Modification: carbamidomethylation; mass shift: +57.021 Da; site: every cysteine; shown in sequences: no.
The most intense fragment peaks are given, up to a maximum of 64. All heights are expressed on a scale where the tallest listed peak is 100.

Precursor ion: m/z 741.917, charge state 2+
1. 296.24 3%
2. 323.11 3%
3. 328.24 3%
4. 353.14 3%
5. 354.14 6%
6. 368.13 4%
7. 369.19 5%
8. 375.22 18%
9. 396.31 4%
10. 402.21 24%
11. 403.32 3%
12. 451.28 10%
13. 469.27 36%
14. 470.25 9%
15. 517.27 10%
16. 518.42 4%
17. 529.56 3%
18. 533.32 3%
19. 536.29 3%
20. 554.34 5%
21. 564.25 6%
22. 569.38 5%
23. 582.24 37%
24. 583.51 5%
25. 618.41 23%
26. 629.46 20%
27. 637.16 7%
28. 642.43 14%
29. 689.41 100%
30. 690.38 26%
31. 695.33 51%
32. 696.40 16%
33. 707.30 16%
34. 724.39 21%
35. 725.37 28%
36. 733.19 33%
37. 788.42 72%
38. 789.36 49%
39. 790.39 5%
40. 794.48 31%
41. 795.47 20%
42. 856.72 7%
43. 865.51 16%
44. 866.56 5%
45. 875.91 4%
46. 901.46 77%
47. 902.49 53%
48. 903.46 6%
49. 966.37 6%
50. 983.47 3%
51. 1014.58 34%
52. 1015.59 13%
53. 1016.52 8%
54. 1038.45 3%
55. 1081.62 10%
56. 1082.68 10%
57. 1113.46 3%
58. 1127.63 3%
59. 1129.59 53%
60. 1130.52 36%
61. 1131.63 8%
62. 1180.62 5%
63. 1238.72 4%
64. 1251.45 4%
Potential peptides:
* [Delta:H(2)C(2)]-AGAKDILVATDVAGR (more likely than not, 75%)
Neutral mass: 1481.819 Da
Ion assignments: 689.41 y(7)+ | 901.46 y(9)+ | 788.42 y(8)+ | 1129.59 y(11)+ | 902.49 y(9)+ isotope | 695.33 b(7)+ | 582.24 b(6)+ | 469.27 b(5)+ | 1130.52 y(11)+ isotope | 1014.58 y(10)+ | 733.19 precursor-H2O++ | 794.48 b(8)+ | 690.38 y(7)+ isotope | 402.21 y(4)+ | 618.41 y(6)+ | 795.47 b(8)+ isotope | 629.46 y(12)++ | 696.40 b(7)+ isotope | 865.51 b(9)+ | 1015.59 y(10)+ isotope | 1081.62 b(11)+ | 517.27 y(5)+ | 451.28 b(5)-H2O+ or y(9)++ | 470.25 b(5)+ isotope | 354.14 b(4)+ | 564.25 b(6)-H2O+ | 866.56 b(9)+ isotope | 554.34 a(6)+ | 1180.62 b(12)+ | 518.42 y(5)+ isotope | 403.32 y(4)+ isotope

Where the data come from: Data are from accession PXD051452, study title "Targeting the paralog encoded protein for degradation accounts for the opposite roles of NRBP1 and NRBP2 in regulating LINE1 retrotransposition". The sample originates from Homo sapiens. Sample conditions: strain: MCF-7; material: cells; extract: immunoprecipitate, in-gel trypsin digest. enzyme=trypsin. Fragment masses are of low resolution, good to about 0.5 m/z.